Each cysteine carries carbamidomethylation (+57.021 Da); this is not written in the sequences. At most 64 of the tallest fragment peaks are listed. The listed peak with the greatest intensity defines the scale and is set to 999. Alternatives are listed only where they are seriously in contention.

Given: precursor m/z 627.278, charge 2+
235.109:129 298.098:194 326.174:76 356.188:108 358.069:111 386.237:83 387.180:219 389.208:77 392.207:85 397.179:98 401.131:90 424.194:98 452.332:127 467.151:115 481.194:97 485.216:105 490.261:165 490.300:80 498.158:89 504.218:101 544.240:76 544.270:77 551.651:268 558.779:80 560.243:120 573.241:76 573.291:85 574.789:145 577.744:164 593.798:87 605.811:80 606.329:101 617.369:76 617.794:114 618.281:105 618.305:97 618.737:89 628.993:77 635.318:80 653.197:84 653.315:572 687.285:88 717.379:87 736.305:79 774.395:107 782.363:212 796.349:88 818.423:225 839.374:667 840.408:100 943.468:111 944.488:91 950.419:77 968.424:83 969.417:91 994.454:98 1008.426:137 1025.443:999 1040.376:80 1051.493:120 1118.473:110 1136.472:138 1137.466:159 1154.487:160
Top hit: VEGEGEYTDVR (0.99)
Elemental formula: C52H80N14O22; Calculated monoisotopic mass: 1252.5572 Da; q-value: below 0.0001
Annotation: y3 = 389.208; y4 = 490.261; y5 = 653.315; y6 = 782.363; y7 = 839.374; y8 = 968.424; y9 = 1025.443; y10 = 1154.487; y10++ = 577.744; y5-H2O = 635.318; y8-H2O = 950.419; y9-NH3 = 1008.426; y9-H2O++ = 504.218; y10-H2O = 1136.472; y10-NH3 = 1137.466; precursor-H2O++ = 618.281

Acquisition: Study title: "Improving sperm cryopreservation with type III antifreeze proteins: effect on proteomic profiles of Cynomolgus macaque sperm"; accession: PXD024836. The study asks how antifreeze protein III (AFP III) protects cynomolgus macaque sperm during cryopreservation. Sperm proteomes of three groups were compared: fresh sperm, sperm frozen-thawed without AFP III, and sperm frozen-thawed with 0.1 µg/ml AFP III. Sample conditions: organism: Macaca fascicularis; material: sperm. The protease here was trypsin. Instrument used: timsTOF Pro.